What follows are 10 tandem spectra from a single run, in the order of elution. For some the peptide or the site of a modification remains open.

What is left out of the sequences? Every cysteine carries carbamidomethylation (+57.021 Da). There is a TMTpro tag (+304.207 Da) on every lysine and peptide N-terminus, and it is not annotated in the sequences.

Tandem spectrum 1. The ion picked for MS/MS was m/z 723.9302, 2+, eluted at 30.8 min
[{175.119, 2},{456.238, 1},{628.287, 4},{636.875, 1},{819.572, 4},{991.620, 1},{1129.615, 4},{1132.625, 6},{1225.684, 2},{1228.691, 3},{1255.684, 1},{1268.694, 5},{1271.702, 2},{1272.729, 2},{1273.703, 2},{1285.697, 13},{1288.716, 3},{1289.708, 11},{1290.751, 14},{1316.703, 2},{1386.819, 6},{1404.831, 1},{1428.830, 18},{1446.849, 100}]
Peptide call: EGDIVKR with a sodium ion in place of a proton (+21.982 Da) (unlocalised) (less likely, 35%); alternatively none of these (more likely than not, 65%)
Fragment matches: 175.119: y1 +R | 819.572: y4 +IVK | 991.620: y6 +GD | 456.238: b1 +E(+21.98) | 628.287: b3 +GD | 1272.729: b6 +IVK | 636.875: b6++ | 1446.849: precursor

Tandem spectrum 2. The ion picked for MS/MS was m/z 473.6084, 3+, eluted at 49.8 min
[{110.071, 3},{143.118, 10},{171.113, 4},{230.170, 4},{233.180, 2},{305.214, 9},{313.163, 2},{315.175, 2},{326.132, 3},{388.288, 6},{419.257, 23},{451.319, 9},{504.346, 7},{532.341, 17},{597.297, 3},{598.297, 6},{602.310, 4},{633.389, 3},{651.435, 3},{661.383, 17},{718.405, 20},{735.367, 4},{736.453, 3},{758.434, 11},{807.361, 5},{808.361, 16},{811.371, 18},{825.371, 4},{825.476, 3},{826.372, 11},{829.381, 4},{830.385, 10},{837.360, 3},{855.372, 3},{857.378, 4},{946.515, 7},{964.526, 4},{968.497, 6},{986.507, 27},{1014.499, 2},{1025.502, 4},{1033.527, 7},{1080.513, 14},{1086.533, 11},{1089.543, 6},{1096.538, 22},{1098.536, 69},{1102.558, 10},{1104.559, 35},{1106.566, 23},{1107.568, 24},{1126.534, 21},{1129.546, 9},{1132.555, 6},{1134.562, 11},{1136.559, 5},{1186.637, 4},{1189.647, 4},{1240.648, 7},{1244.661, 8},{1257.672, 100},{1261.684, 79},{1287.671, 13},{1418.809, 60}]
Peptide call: NIEGIDK and a sodium ion in place of a proton (+21.982 Da), position not fixed by the fragments (about even, 40%); alternatively none of these (about even, 60%)
Fragment matches: 451.319: y1 +K | 758.434: y4 +GID(+21.98) | 419.257: b1 +N | 532.341: b2 +I | 661.383: b3 +E | 718.405: b4 +G | 968.497: b6 +ID(+21.98) | 504.346: a2 | 633.389: a3 | 1418.809: precursor | 305.214: whole tag

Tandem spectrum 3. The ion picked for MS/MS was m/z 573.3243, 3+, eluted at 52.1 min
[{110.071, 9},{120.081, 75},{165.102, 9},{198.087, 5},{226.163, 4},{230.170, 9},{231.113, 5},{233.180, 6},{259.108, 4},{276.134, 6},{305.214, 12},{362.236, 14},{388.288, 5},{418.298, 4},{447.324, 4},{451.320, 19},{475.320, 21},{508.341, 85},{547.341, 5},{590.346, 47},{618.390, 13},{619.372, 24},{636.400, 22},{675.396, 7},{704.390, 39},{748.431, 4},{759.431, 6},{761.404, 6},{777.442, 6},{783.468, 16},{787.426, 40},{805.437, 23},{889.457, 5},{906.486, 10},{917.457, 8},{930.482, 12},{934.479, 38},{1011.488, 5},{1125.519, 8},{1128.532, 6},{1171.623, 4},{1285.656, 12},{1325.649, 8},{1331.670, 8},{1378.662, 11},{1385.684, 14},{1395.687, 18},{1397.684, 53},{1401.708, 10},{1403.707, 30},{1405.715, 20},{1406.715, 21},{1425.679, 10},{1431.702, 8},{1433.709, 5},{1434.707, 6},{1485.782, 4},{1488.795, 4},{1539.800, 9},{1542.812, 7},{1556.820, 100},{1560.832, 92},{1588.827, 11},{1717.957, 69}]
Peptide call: unassigned

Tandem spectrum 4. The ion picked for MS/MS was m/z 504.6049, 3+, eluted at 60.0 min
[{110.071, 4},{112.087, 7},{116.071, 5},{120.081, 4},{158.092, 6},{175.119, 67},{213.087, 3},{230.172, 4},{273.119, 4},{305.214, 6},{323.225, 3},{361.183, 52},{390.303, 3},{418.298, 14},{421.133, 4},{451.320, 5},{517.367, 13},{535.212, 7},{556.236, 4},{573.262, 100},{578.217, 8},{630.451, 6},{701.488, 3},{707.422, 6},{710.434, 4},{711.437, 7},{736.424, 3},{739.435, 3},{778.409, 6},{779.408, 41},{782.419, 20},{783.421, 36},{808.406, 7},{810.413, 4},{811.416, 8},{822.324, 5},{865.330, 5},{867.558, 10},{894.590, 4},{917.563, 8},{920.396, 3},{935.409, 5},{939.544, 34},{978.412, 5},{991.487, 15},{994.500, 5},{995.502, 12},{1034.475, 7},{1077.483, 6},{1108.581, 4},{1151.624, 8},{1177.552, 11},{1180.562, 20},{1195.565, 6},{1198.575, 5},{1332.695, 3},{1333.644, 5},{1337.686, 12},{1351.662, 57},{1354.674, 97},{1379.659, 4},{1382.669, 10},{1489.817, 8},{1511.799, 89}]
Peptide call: IVLATDPDADR with a sodium ion in place of a proton (+21.982 Da); the site is not settled (highly likely, 90%)
Fragment matches: 175.119: y1 +R | 361.183: y3 +AD | 573.262: y5 +PD | 418.298: b1 +I | 517.367: b2 +V | 630.451: b3 +L | 701.488: b4 +A | 939.544: b6 +TD(+21.98) | 1151.624: b8 +PD | 1337.686: b10 +AD | 158.092: y1-NH3 | 273.119: y2-NH3 | 556.236: y5-NH3 | 865.330: y8-NH3 | 978.412: y9-NH3 | 1077.483: y10-NH3 | 390.303: a1 | 1511.799: precursor | 421.133: int(D(+21.98)PDA) | 112.087: imm. R-NH3 | 305.214: whole tag

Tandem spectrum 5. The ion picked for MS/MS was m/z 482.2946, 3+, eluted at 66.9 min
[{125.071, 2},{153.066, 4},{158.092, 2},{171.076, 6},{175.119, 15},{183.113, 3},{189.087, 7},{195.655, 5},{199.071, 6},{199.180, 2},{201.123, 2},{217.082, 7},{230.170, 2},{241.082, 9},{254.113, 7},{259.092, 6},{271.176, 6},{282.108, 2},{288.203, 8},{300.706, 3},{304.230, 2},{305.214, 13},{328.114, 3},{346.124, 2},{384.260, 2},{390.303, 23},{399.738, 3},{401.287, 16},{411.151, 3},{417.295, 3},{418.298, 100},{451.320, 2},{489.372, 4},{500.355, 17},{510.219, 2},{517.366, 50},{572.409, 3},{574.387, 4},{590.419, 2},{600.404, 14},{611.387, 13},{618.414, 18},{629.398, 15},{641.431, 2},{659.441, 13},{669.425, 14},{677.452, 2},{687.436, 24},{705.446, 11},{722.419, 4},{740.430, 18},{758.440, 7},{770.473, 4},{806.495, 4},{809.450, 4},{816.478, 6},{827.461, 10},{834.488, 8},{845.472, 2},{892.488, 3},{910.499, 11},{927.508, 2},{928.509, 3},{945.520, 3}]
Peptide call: IVTSEE(-18.01)VIIR (less likely, 35%); alternatively IVTSE(-18.01)EVIIR (less likely, 25%); alternatively IVTS(-18.01)EEVIIR (less likely, 20%); alternatively IVT(-18.01)SEEVIIR (less likely, 5%)
Too few site-determining ions to place the modification firmly.
Fragment matches for the leading candidate: 175.119: y1 +R | 288.203: y2 +I | 401.287: y3 +I | 500.355: y4 +V | 611.387: y5 +E(-18.01) | 740.430: y6 +E | 827.461: y7 +S | 928.509: y8 +T | 418.298: b1 +I | 517.366: b2 +V | 618.414: b3 +T | 705.446: b4 +S | 834.488: b5 +E | 945.520: b6 +E(-18.01) | 158.092: y1-NH3 | 271.176: y2-NH3 | 384.260: y3-NH3 | 722.419: y6-H2O | 809.450: y7-H2O | 910.499: y8-H2O | 600.404: b3-H2O | 687.436: b4-H2O | 816.478: b5-H2O | 927.508: b6-H2O | 390.303: a1 | 489.372: a2 | 590.419: a3 | 677.452: a4 | 806.495: a5 | 171.076: int(TS-H2O) | 183.113: int(VT-H2O) | 189.087: int(TS) | 199.071: int(SE-H2O) | 201.123: int(VT) | 217.082: int(SE) | 241.082: int(EE(-18.01)) | 328.114: int(SEE(-18.01)) | 305.214: whole tag

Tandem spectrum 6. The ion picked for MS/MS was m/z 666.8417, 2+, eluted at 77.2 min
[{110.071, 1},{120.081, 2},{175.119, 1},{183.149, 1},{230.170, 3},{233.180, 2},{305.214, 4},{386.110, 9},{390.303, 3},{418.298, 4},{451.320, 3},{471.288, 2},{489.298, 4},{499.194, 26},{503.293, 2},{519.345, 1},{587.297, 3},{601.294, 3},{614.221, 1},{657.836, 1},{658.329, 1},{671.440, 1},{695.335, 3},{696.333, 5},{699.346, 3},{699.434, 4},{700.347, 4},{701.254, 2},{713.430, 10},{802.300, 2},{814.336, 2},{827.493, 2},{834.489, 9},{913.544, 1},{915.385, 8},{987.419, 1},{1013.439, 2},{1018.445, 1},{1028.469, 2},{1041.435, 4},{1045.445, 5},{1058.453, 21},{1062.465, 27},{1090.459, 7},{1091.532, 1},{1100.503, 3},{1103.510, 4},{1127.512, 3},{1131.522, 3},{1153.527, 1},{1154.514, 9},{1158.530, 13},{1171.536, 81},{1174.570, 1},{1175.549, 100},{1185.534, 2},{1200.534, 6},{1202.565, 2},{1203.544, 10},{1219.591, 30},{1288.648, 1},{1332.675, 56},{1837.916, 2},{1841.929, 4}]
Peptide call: unknown

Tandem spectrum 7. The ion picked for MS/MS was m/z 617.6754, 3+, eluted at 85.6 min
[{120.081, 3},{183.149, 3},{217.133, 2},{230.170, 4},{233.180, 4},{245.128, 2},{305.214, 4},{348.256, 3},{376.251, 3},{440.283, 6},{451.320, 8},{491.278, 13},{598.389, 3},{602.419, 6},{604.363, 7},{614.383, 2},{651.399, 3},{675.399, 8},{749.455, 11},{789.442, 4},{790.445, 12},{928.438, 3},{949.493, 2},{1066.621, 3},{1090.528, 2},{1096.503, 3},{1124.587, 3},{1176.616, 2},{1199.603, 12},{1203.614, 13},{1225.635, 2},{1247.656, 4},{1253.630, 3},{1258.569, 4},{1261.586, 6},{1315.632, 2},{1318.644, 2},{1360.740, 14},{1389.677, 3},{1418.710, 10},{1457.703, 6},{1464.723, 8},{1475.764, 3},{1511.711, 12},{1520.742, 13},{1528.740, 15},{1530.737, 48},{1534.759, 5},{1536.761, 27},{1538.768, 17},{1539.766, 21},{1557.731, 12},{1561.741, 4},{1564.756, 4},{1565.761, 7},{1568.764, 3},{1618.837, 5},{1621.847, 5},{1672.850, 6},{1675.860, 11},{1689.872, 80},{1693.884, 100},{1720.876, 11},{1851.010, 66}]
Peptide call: ADIANLAEEFK and a sodium ion in place of a proton (+21.982 Da), position not fixed by the fragments (about even, 40%); alternatively none of these (about even, 60%)
Fragment matches: 451.320: y1 +K | 598.389: y2 +F | 949.493: y5 +AE(+21.98)E | 1176.616: y7 +NL | 1247.656: y8 +A | 1360.740: y9 +I | 1475.764: y10 +D | 376.251: b1 +A | 491.278: b2 +D | 604.363: b3 +I | 675.399: b4 +A | 789.442: b5 +N | 1124.587: b8 +LAE(+21.98) | 1253.630: b9 +E | 348.256: a1 | 1225.635: a9 | 1851.010: precursor | 120.081: imm. F | 305.214: whole tag

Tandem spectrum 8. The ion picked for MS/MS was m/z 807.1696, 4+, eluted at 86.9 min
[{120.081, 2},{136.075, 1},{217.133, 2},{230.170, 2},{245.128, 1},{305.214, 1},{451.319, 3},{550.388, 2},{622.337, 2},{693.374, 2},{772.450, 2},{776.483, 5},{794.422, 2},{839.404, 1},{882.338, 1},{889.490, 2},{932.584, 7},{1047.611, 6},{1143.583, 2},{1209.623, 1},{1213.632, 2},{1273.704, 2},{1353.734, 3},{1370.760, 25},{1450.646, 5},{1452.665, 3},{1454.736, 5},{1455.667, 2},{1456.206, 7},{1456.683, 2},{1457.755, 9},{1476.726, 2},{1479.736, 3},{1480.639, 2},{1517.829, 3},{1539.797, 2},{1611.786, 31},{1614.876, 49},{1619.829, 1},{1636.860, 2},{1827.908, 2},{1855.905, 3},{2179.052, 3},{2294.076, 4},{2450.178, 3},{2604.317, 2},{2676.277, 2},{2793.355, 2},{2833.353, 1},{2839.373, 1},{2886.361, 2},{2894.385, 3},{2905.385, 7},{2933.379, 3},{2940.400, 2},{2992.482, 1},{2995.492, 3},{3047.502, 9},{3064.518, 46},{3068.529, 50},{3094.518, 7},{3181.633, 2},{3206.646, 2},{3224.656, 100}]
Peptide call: STEATLSFGYLDPFPPEDRPEVK and a sodium ion in place of a proton (+21.982 Da), position not fixed by the fragments (highly likely, 90%)
Fragment matches: 451.319: y1 +K | 550.388: y2 +V | 776.483: y4 +PE | 932.584: y5 +R | 1047.611: y6 +D | 1273.704: y8 +PE | 1370.760: y9 +P | 1517.829: y10 +F | 1614.876: y11 +P | 2604.317: y20 | 622.337: b3 +STE | 693.374: b4 +A | 794.422: b5 +T | 1611.786: b12 | 1855.905: b14 +PF | 2179.052: b17 +PPE | 2294.076: b18 +D | 2450.178: b19 +R | 2676.277: b21 +PE | 1353.734: y9-NH3 | 889.490: b6-H2O | 1827.908: a14 | 120.081: imm. F | 136.075: imm. Y | 305.214: whole tag

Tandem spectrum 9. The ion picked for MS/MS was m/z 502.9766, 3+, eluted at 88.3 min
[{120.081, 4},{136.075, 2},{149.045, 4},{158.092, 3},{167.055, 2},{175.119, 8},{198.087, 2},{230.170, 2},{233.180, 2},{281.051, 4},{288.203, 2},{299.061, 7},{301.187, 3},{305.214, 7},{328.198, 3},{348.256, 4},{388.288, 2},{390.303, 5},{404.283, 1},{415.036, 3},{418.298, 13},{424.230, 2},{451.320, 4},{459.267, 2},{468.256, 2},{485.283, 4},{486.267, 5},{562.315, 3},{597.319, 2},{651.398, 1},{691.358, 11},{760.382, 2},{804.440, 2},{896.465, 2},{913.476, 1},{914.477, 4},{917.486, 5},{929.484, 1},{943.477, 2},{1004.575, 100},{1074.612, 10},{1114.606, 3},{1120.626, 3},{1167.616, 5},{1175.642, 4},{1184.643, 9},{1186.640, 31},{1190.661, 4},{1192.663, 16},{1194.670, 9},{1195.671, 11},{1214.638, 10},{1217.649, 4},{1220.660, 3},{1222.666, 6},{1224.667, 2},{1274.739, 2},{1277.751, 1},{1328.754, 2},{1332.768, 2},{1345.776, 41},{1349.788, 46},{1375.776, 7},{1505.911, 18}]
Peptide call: none found

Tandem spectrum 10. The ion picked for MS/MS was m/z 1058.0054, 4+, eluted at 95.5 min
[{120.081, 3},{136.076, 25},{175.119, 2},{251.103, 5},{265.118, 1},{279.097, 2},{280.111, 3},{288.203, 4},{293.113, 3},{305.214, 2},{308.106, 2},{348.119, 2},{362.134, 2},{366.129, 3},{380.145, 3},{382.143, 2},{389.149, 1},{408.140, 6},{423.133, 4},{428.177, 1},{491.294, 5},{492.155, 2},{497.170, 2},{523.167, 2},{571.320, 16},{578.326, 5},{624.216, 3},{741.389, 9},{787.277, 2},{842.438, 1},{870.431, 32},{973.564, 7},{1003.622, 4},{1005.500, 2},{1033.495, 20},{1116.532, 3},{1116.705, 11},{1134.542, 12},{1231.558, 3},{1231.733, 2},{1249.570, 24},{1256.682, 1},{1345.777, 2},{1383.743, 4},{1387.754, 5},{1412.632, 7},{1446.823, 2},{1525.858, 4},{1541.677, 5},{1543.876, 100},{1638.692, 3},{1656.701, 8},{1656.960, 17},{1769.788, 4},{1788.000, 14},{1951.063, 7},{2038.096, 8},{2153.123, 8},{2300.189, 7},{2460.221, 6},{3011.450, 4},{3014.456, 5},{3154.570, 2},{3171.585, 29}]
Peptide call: WSYEYTDYEDLCFDSYMIPTNDLKPGELR (almost certain, 99%)
Fragment matches: 175.119: y1 +R | 288.203: y2 +L | 571.320: y5 +PGE | 1003.622: y6 +K | 1116.705: y7 +L | 1231.733: y8 +D | 1345.777: y9 +N | 1446.823: y10 +T | 1543.876: y11 +P | 1656.960: y12 +I | 1788.000: y13 +M | 1951.063: y14 +Y | 2038.096: y15 +S | 2153.123: y16 +D | 2300.189: y17 +F | 2460.221: y18 +C | 491.294: b1 +W | 578.326: b2 +S | 741.389: b3 +Y | 870.431: b4 +E | 1033.495: b5 +Y | 1134.542: b6 +T | 1249.570: b7 +D | 1412.632: b8 +Y | 1541.677: b9 +E | 1656.701: b10 +D | 1769.788: b11 +L | 1525.858: y11-H2O | 1116.532: b6-H2O | 1231.558: b7-H2O | 1638.692: b10-H2O | 842.438: a4 | 1005.500: a5 | 251.103: int(SY) | 265.118: int(YT) | 279.097: int(DY) | 280.111: int(CF-CO) | 293.113: int(YE) | 308.106: int(CF) | 348.119: int(DSY-H2O) | 362.134: int(SYE-H2O) | 366.129: int(DSY) | 380.145: int(SYE) | 382.143: int(SYM) | 389.149: int(DLC) | 408.140: int(DYE) | 423.133: int(CFD) | 428.177: int(PTND) | 497.170: int(DSYM) | 523.167: int(DYED) | 973.564: int(PTNDLK) | 120.081: imm. F | 136.076: imm. Y | 305.214: whole tag

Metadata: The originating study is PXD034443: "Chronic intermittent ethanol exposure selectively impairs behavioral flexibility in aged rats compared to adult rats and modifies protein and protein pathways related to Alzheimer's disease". Derived from Rattus norvegicus. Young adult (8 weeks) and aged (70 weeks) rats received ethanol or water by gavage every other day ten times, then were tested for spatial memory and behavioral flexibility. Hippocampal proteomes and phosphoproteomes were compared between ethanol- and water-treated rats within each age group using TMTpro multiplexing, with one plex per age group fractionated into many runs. Recorded for this sample: material: hippocampus; time: aged (70 weeks old at start); tmt mix: ethanol gavage and water gavage rats; fraction: 23. Peptides were generated by digestion with trypsin. Acquisition instrument: Q Exactive HF.